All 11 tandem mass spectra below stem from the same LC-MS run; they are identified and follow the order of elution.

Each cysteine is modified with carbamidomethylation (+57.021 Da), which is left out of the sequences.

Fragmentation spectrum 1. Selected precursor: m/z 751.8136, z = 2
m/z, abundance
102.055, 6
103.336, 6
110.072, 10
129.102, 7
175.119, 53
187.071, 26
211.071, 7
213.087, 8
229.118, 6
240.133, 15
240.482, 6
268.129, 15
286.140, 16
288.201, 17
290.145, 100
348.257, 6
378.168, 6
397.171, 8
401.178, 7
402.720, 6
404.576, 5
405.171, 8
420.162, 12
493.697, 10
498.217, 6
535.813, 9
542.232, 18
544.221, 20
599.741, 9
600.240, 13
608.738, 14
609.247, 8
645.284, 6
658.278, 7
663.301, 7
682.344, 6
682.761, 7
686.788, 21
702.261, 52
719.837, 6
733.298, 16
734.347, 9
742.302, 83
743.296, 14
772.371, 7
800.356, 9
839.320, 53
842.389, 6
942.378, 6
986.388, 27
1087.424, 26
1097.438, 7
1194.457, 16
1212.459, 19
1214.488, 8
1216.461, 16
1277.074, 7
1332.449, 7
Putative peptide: EGVETFHCHDDR as its M+1 isotope
Match probability: 99%
Modifications: only the fixed ones; Calculated monoisotopic mass: 1500.6052 Da; Protein match: Gfo/Idh/MocA-like oxidoreductase N-terminal domain-containing protein (AXG93_673s1390, A0A176WKX9); Protein's organism: Marchantia polymorpha; Residues the ladder does not order: none
Ion assignments:
* 290.145 = y(2)
* 742.302 = parent-H2O++
* 839.320 = y(6)
* 175.119 = y(1)
* 702.261 = y(5)
* 986.388 = y(7)
* 1087.424 = y(8)
* 187.071 = b(2)
* 686.788 = y(11)++
* 544.221 = y(8)++
* 1212.459 = b(10)
* 542.232 = y(4)
* 286.140 = b(3)
* 1194.457 = b(10)-H2O
* 268.129 = b(3)-H2O
* 608.738 = y(9)++
* 600.240 = y(9)-H2O++ iso1
* 420.162 = y(6)++
* 493.697 = y(7)++
* 110.072 = immonium H
* 800.356 = b(7)
* 599.741 = y(9)-H2O++
* 405.171 = y(3)
* 397.171 = b(4)-H2O
* 663.301 = b(6)
* 658.278 = y(10)++
* 1097.438 = b(9)
* 498.217 = b(5)-H2O
* 229.118 = VE internal
* 102.055 = a(1)
* 645.284 = b(6)-H2O
* 942.378 = b(8)-H2O
* 378.168 = ETF internal

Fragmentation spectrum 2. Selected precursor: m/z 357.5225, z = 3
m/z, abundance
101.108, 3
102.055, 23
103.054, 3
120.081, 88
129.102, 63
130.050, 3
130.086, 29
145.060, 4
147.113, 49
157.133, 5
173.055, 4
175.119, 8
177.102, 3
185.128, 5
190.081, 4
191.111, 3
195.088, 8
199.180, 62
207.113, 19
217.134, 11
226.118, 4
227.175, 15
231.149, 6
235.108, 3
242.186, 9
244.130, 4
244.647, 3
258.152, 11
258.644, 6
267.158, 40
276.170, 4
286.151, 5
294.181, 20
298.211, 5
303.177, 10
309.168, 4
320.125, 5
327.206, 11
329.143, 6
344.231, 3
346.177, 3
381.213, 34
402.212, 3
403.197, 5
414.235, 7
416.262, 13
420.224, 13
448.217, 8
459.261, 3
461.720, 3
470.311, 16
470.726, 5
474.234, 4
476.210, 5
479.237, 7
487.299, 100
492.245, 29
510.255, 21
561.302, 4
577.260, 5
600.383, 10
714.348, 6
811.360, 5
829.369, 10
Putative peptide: LKN(deam)GFESFK
Match probability: 99%
Modifications: deamidation on N3; Calculated monoisotopic mass: 1069.5444 Da; Residues the ladder does not order: none
Ion assignments:
* 120.081 = immonium F
* 129.102 = y(1)-H2O
* 147.113 = y(1)
* 381.213 = y(3)
* 130.086 = y(1)-NH3
* 492.245 = y(4)-H2O
* 102.055 = immonium E
* 510.255 = y(4)
* 294.181 = y(2)
* 829.369 = y(7)
* 242.186 = b(2)
* 448.217 = KN(deam)GF internal
* 414.235 = b(4)
* 479.237 = y(8)++
* 714.348 = y(6)
* 320.125 = N(deam)GF internal
* 470.726 = y(8)-NH3++
* 811.360 = y(7)-H2O
* 276.170 = y(2)-H2O
* 561.302 = b(5)
* 191.111 = y(3)++
* 101.108 = immonium K

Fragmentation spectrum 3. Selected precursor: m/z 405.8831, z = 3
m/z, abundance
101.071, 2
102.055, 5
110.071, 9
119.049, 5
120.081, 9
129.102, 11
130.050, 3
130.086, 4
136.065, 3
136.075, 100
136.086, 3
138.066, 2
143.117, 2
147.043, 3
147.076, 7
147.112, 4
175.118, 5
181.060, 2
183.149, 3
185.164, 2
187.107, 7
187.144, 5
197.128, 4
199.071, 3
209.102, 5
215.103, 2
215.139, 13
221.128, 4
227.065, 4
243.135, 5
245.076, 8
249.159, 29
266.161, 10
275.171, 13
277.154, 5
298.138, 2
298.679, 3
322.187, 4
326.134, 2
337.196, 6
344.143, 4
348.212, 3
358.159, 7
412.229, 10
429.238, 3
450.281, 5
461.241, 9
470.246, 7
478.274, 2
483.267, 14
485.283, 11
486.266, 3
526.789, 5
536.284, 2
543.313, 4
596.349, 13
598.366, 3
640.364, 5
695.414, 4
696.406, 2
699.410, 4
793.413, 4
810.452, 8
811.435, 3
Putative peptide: YLEDVLAHKQ
Match probability: 99%
Modifications: none; Calculated monoisotopic mass: 1214.6295 Da; Protein match: Uncharacterized protein (AXG93_2018s1220, A0A176WFA4); Protein's organism: Marchantia polymorpha; Residues the ladder does not order: none
Ion assignments:
* 136.075 = immonium Y
* 249.159 = a(2)
* 483.267 = y(4)
* 596.349 = y(5)
* 215.139 = LE-CO internal
* 275.171 = y(2)
* 266.161 = HK internal
* 412.229 = y(3)
* 110.071 = immonium H
* 461.241 = y(8)-H2O++
* 245.076 = ED internal
* 810.452 = y(7)
* 187.107 = DV-CO internal
* 147.076 = y(1)
* 470.246 = y(8)++
* 358.159 = LED internal
* 337.196 = AHK internal
* 209.102 = AH internal
* 450.281 = LAHK internal
* 277.154 = b(2)
* 102.055 = immonium E
* 243.135 = LE internal
* 526.789 = y(9)++
* 695.414 = y(6)
* 344.143 = EDV internal
* 227.065 = ED-H2O internal
* 793.413 = y(7)-NH3
* 322.187 = LAH internal
* 298.679 = y(5)++
* 130.050 = y(1)-NH3
* 348.212 = y(6)++
* 101.071 = immonium Q
* 326.134 = EDV-H2O internal
* 215.103 = DV internal

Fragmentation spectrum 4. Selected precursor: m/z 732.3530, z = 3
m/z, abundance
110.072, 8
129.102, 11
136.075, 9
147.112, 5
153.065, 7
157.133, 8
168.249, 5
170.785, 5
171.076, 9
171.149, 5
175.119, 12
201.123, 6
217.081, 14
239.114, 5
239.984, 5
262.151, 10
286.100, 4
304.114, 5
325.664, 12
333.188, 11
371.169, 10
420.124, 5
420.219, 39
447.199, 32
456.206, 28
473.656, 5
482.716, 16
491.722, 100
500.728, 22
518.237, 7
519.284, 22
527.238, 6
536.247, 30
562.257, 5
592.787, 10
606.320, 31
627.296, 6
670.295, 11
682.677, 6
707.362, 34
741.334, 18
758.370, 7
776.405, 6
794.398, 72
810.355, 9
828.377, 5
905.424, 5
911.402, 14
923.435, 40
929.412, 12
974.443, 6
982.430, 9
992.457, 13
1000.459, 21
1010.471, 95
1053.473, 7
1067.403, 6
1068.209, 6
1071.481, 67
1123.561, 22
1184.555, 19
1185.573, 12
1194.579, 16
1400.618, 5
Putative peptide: HTGITCASTAAISESTSVSASR as its M+1 isotope
Match probability: 99%
Modifications: only the fixed ones; Calculated monoisotopic mass: 2193.0332 Da; Protein match: RNA helicase (AXG93_1923s1700, A0A176VDJ7); Protein's organism: Marchantia polymorpha; Residues the ladder does not order: H1-T2, G3-C6
Ion assignments:
* 491.722 = b(10)-H2O++
* 1010.471 = y(10)
* 794.398 = y(8)
* 1071.481 = b(11)
* 923.435 = y(9)
* 420.219 = y(4)
* 707.362 = y(7)
* 606.320 = y(6)
* 536.247 = b(11)++
* 456.206 = b(9)-H2O++
* 1123.561 = y(11)
* 500.728 = b(10)++
* 519.284 = y(5)
* 1000.459 = b(10)
* 1184.555 = b(12)
* 741.334 = b(7)
* 1194.579 = y(12)
* 911.402 = b(9)-H2O
* 217.081 = SE internal
* 992.457 = y(10)-H2O
* 175.119 = y(1)
* 929.412 = b(9)
* 333.188 = y(3)
* 670.295 = b(6)
* 592.787 = b(12)++
* 262.151 = y(2)
* 371.169 = b(7)++
* 810.355 = b(8)-H2O
* 982.430 = b(10)-H2O
* 110.072 = immonium H
* 1053.473 = b(11)-H2O
* 627.296 = b(13)-H2O++
* 527.238 = b(11)-H2O++
* 201.123 = IS internal
* 239.114 = b(2)
* 304.114 = SES internal
* 828.377 = b(8)
* 905.424 = y(9)-H2O
* 286.100 = SES-H2O internal

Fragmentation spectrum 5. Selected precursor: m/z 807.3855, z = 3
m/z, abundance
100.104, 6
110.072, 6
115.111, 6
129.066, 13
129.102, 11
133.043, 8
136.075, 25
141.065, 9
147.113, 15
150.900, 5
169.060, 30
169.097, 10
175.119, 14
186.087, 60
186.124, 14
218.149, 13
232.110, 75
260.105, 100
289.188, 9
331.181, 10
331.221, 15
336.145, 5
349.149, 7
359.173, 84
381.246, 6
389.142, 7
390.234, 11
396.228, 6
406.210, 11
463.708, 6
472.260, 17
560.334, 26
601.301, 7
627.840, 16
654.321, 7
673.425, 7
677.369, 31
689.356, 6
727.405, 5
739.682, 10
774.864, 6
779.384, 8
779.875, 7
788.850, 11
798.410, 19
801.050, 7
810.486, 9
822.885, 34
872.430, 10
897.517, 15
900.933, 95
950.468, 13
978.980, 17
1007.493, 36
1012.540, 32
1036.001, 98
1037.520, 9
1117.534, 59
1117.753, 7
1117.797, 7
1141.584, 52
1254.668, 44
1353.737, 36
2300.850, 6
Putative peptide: GQYGGGVGVSSYSLAAQNNYDRR as its M+1 isotope
Match probability: 99%
Modifications: none; Calculated monoisotopic mass: 2418.1312 Da; Residues the ladder does not order: G1-Q2, S11-Y12, S13-D21
Ion assignments:
* 1036.001 = y(20)++
* 900.933 = y(16)++
* 186.087 = b(2)
* 1117.534 = y(21)++
* 1007.493 = y(19)++
* 822.885 = y(14)++
* 169.060 = b(2)-NH3
* 136.075 = immonium Y
* 978.980 = y(18)++
* 331.221 = y(2)
* 175.119 = y(1)
* 950.468 = y(17)++
* 872.430 = y(15)++
* 779.384 = y(13)++
* 654.321 = y(11)++
* 349.149 = b(3)
* 389.142 = b(4)-NH3
* 801.050 = parent-H2O+++

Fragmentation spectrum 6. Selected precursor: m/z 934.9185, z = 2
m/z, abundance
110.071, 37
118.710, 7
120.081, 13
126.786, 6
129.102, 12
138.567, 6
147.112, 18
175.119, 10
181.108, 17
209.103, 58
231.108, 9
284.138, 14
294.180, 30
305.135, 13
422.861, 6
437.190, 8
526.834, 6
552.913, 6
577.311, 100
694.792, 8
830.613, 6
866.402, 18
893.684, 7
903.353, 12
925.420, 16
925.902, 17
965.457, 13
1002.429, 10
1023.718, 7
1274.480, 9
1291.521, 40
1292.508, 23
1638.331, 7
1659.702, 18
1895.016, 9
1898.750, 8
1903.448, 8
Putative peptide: HANNSTYDVSSDPWFK as its M+1 isotope
Match probability: 99%
Modifications: none; Calculated monoisotopic mass: 1866.8173 Da; Residues the ladder does not order: H1-A2, S5-D8, S10-D12
Ion assignments:
* 577.311 = y(4)
* 209.103 = b(2)
* 1291.521 = b(12)
* 110.071 = immonium H
* 294.180 = y(2)
* 147.112 = y(1)
* 866.402 = y(7)
* 1659.702 = y(14)
* 181.108 = a(2)
* 925.902 = parent-NH3++
* 925.420 = parent-H2O++
* 284.138 = PW internal
* 120.081 = immonium F
* 305.135 = b(3)-H2O
* 965.457 = y(8)
* 129.102 = y(1)-H2O
* 903.353 = b(8)
* 1002.429 = b(9)
* 1274.480 = b(12)-NH3
* 694.792 = b(13)++
* 437.190 = b(4)

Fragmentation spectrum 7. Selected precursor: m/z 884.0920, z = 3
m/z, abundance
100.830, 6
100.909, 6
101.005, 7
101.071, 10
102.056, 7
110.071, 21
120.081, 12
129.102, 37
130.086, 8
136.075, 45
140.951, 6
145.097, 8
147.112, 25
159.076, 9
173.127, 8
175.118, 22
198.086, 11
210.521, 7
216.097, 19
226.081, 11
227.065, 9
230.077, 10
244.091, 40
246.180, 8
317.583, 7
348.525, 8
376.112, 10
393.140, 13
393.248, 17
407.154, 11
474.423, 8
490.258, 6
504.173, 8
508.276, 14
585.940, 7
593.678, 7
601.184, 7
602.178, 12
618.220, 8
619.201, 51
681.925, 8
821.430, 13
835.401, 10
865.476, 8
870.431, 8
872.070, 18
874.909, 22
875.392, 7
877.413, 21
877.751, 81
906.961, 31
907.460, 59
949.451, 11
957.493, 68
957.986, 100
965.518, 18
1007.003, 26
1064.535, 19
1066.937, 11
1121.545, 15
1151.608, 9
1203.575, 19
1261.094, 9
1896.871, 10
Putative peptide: QDYNDVTGGGPQHQSVSELKDFVK as its M+2 isotope
Match probability: 95%
Modifications: none; Calculated monoisotopic mass: 2647.2514 Da; Protein match: SM/Sec1-family protein (Mp_4g15500, A0AAF6BA78); Protein's organism: Marchantia polymorpha; Residues the ladder does not order: Q1-D2, P11-Q14, S15-V16, S17-K20
Ion assignments:
* 877.751 = parent-NH3+++
* 957.493 = y(18)++
* 907.460 = y(17)++ iso1
* 619.201 = b(5)-NH3
* 136.075 = immonium Y
* 244.091 = b(2)
* 129.102 = y(1)-H2O
* 906.961 = y(17)++
* 1007.003 = y(19)++
* 147.112 = y(1)
* 877.413 = parent-H2O+++
* 110.071 = immonium H
* 1064.535 = y(20)++
* 216.097 = a(2)
* 965.518 = y(8)
* 393.248 = y(3)
* 1121.545 = y(21)++
* 508.276 = y(4)
* 393.140 = DYN internal
* 821.430 = y(14)++
* 120.081 = immonium F
* 226.081 = b(2)-H2O
* 407.154 = b(3)
* 230.077 = ND internal
* 101.071 = a(1)
* 159.076 = TG internal
* 1151.608 = y(10)
* 227.065 = b(2)-NH3
* 246.180 = y(2)
* 130.086 = y(1)-NH3
* 504.173 = b(4)-NH3
* 618.220 = b(5)-H2O
* 102.056 = immonium E
* 490.258 = y(4)-H2O

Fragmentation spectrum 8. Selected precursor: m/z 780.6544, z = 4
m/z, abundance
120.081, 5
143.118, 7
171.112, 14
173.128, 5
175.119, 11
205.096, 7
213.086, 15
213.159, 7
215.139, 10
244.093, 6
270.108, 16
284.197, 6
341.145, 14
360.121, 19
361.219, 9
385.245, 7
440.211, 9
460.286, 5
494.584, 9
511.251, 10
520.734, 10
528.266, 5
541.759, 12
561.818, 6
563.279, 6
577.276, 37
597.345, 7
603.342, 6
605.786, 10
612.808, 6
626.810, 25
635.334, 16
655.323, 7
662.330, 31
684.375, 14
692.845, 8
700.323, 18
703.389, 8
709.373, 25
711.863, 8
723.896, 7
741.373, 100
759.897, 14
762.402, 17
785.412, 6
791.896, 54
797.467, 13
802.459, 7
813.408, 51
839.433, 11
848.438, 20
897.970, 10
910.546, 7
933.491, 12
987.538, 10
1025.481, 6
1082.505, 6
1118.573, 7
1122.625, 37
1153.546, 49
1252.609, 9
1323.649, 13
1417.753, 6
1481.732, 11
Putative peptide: VRGEEEIPDGAVAVLTPDM(ox)PDILSHVSVR as its M+2 isotope
Match probability: 99%
Modifications: oxidation on M19; Calculated monoisotopic mass: 3116.5812 Da; Residues the ladder does not order: V1-E6, P8-D9, P20-D21, S27-V28
Ion assignments:
* 741.373 = y(13)++
* 791.896 = y(14)++
* 813.408 = b(7)
* 1153.546 = b(11)
* 1122.625 = y(10)
* 577.276 = b(11)++
* 662.330 = b(13)++
* 626.810 = b(12)++
* 709.373 = y(13)-CH4SO++
* 848.438 = y(15)++
* 360.121 = PDM(ox) internal
* 700.323 = b(6)
* 635.334 = y(11)++
* 270.108 = PDG internal
* 213.086 = PD internal
* 684.375 = y(6)
* 341.145 = PDGA internal
* 759.897 = b(15)-NH3++
* 171.112 = AV internal
* 797.467 = y(7)
* 1323.649 = b(13)
* 933.491 = y(17)++
* 541.759 = b(10)++
* 175.119 = y(1)
* 839.433 = y(15)-H2O++
* 1481.732 = y(13)
* 897.970 = y(16)++
* 215.139 = LT internal
* 511.251 = PDGAVA internal
* 440.211 = PDGAV internal
* 361.219 = y(3)
* 1252.609 = b(12)
* 494.584 = y(13)+++
* 692.845 = y(12)++
* 711.863 = b(14)++
* 910.546 = y(8)
* 143.118 = AV-CO internal
* 385.245 = AVLT internal
* 597.345 = y(5)
* 213.159 = VL internal
* 1082.505 = b(10)
* 561.818 = y(10)++
* 284.197 = AVL internal
* 1025.481 = b(9)
* 244.093 = DGA internal
* 785.412 = a(7)
* 460.286 = y(4)
* 528.266 = y(14)+++
* 120.081 = b(2)-NH3++

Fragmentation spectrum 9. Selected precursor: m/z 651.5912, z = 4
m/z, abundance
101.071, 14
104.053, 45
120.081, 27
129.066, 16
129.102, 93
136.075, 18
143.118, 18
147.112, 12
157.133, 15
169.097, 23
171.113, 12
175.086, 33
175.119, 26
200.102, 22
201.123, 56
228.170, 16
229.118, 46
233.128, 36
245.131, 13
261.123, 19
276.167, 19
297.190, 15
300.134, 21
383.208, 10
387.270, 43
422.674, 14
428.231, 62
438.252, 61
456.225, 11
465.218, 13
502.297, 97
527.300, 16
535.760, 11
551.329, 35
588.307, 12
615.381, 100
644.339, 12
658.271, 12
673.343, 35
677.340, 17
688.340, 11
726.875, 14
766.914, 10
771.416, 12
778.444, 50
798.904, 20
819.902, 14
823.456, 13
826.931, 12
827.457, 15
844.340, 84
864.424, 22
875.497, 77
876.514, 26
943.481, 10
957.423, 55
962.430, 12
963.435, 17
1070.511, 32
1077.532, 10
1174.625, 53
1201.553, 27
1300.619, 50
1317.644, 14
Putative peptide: ADEREGADILMVKPAMPYLDVIR as its M+1 isotope
Match probability: 99%
Modifications: none; Calculated monoisotopic mass: 2601.3295 Da; Residues the ladder does not order: A1-G6, A7-D8, P14-A15, V21-I22
Ion assignments:
* 615.381 = y(5)
* 502.297 = y(4)
* 844.340 = b(8)
* 875.497 = y(7)
* 428.231 = KPAM internal
* 438.252 = y(7)++
* 201.123 = DI-CO internal
* 957.423 = b(9)
* 1174.625 = y(10)
* 1300.619 = b(12)
* 778.444 = y(6)
* 229.118 = DI internal
* 104.053 = immonium M
* 387.270 = y(3)
* 233.128 = PY-CO internal
* 1070.511 = b(10)
* 1201.553 = b(11)
* 175.119 = y(1)
* 169.097 = PA internal
* 864.424 = b(16)++
* 798.904 = b(15)++
* 261.123 = PY internal
* 136.075 = immonium Y
* 228.170 = VK internal
* 129.066 = GA internal
* 297.190 = KPA internal
* 101.071 = GA-CO internal
* 422.674 = b(8)++
* 823.456 = y(14)++
* 245.131 = LM internal
* 658.271 = b(6)
* 535.760 = b(10)++
* 766.914 = y(13)++

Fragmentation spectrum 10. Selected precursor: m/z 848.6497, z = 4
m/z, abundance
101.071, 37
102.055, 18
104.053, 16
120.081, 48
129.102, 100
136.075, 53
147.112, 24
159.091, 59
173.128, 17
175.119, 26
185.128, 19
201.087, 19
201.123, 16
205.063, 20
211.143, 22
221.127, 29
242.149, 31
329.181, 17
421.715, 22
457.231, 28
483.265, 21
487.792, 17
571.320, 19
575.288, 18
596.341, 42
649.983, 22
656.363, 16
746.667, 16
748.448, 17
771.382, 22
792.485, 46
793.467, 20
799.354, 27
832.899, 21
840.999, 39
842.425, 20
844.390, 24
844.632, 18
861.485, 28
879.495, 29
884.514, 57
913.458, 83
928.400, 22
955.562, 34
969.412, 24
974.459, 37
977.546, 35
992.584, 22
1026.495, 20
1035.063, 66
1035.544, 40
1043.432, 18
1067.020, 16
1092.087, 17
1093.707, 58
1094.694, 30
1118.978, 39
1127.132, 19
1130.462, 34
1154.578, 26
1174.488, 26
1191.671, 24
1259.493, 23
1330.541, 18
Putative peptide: KIEDAVDAAIQWLDHNQLAESDEFDDKM(ox)K as its M+1 isotope
Match probability: 90%
Competing matches: KIEDAVDAAIQ(deam)WLDHNQLAESDEFDDKM(ox)K (5%)
Either deamidation, or the instrument picked a heavier isotope.
Modifications: oxidation on M28; Calculated monoisotopic mass: 3389.5722 Da; Protein match: Uncharacterized protein (AXG93_3506s1130, A0A176VKF2); Protein's organism: Marchantia polymorpha; Residues the ladder does not order: K1-V6, I10-Q11, W12-L13, D14-Q17, F24-M28
Ion assignments under the best match:
* 129.102 = y(1)-H2O
* 913.458 = b(9)
* 159.091 = immonium W
* 120.081 = immonium F
* 1118.978 = y(18)++
* 974.459 = b(17)++
* 101.071 = immonium Q
* 1130.462 = y(9)
* 457.231 = b(9)++
* 799.354 = y(6)
* 1174.488 = y(19)-NH3++
* 1154.578 = b(11)
* 969.412 = y(16)++
* 147.112 = y(1)
* 1259.493 = y(10)
* 771.382 = b(7)
* 421.715 = b(8)++
* 649.983 = b(17)+++
* 928.400 = y(7)
* 842.425 = b(8)
* 1330.541 = y(11)
* 1043.432 = y(8)
* 102.055 = immonium E
* 104.053 = immonium M
* 656.363 = b(6)

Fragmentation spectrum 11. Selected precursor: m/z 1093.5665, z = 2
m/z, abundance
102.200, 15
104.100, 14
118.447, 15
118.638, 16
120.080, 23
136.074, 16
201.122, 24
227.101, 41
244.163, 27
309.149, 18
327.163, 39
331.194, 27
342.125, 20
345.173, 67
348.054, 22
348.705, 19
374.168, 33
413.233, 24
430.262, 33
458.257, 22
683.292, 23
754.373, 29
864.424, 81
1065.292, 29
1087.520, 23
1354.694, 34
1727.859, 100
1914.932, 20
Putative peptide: SSLGLPEFGPLEFYGFLSPK as its M+1 isotope
Match probability: 90%
Modifications: none; Calculated monoisotopic mass: 2184.1143 Da; Protein match: ABC transporter domain-containing protein (AXG93_638s1440, A0A176W6Z8); Protein's organism: Marchantia polymorpha; Residues the ladder does not order: S1-G4, P6-F8, G9-L17, P19-K20
Ion assignments:
* 1727.859 = y(15)
* 864.424 = y(15)++
* 345.173 = b(4)
* 227.101 = PE internal
* 327.163 = b(4)-H2O
* 1354.694 = y(12)
* 374.168 = PEF internal
* 430.262 = a(5)
* 331.194 = y(3)
* 244.163 = y(2)
* 201.122 = SL internal
* 120.080 = immonium F
* 458.257 = b(5)
* 136.074 = immonium Y

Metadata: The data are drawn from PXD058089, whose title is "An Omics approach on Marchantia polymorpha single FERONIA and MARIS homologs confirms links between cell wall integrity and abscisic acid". The analysed material came from Marchantia polymorpha. The study compares Marchantia polymorpha knock-down mutants of the FERONIA homolog (Mpfer-1) and the MARIS homolog (Mpmri-1) with wild-type Tak-1 and Tak-2 by transcriptomics and proteomics. It asks how these cell wall integrity components regulate defense and abscisic acid responses. The sample: run type: fraction series; material: thallus with rhizoids; pooled conditions: Tak-1, Tak-2, Mpfer-1, Mpmri-1; extract: strong cation exchange fractionation; fraction: SCX fraction 8. Cleavage enzyme: trypsin. Instrument and fragmentation method: Q Exactive Plus, HCD.